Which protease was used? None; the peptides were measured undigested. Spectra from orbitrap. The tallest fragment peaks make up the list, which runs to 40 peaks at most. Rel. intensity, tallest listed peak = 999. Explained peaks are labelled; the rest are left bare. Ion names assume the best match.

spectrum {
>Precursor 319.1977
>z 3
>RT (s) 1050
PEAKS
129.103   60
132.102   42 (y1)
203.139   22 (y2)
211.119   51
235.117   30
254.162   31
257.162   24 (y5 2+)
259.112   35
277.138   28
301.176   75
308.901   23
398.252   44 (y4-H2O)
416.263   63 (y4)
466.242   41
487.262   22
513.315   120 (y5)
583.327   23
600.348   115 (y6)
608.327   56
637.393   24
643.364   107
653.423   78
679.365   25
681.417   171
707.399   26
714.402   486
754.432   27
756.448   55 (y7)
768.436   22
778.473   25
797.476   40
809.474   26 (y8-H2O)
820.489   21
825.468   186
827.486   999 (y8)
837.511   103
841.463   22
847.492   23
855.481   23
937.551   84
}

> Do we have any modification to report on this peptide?
None.

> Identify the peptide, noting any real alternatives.
KARSPGRAL
Certainty: 99%
Could also be: none